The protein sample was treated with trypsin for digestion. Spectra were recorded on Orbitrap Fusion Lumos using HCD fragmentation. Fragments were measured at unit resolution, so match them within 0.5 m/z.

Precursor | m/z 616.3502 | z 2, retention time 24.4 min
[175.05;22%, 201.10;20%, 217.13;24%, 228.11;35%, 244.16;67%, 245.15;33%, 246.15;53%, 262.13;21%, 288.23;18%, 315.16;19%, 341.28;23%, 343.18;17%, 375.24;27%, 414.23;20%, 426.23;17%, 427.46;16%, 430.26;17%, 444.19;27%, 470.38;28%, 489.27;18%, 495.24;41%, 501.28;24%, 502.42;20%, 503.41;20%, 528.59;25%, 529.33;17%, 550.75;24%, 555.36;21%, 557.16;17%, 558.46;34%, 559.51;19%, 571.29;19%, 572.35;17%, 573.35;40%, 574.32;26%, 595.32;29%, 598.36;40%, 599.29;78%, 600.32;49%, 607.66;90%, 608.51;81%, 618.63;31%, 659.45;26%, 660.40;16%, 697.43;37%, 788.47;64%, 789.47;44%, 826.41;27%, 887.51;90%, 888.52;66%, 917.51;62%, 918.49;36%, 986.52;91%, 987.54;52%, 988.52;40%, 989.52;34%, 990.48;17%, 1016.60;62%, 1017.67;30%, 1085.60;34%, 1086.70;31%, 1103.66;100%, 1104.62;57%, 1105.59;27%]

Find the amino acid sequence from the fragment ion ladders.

Precursor m/z 616.3502 at 2+ works out to 1230.686 Da neutral mass.

y-ion series, C-terminus onward, starting at 19.018 (water plus a proton):
y2 246.15: +227.13 = a gap that could be A + R, or K/Q + V, or L/I + N
y 501.28: +255.13 = a gap that could be R + V
y 558.46: +57.18 = G
y 659.45: +100.99 = T
y 788.47: +129.02 = E
y 917.51: +129.04 = E
y 1016.60: +99.09 = V
y 1103.66: +87.06 = S
The whole peptide (MH+) lies 128.03 above the last y ion, matching K/Q

From the N-terminus, the b series, with one proton (1.007) as its origin:
b 315.16: +314.15 = a gap that could be K/Q + W
b 573.35: +258.19 = possibly E + E
b 887.51: +314.16 = a gap that could be K/Q + W
b 986.52: +99.01 = V
b 1085.60: +99.08 = V
From the final b ion to the whole peptide (MH+ minus water): 128.08 = K/Q

Between the cleavages of b 887.51 and y 501.28, by the precursor mass: 156.09 = a gap that could be R, or G + V

Putting the steps together: (K/Q)SVEETG[156.09 Da]VV(K/Q). This is not a full sequence.

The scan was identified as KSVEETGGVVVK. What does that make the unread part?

- GV: calculated 156.090, observed 156.09
The peptide's calculated mass is 1230.682 Da.

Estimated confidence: very high
Ion assignments: 246.15: y2 +VK; 501.28: y5 +GVV; 558.46: y6 +G; 659.45: y7 +T; 788.47: y8 +E; 917.51: y9 +E; 1016.60: y10 +V; 1103.66: y11 +S; 315.16: b3 +KSV; 573.35: b5 +EE; 887.51: b9; 986.52: b10 +V; 1085.60: b11 +V; 426.23: b4-H2O; 555.36: b5-H2O; 607.66: parent-H2O 2+; 888.52: b9 isotope; 918.49: y9 isotope; 987.54: b10 isotope; 1017.67: y10 isotope; 1104.62: y11 isotope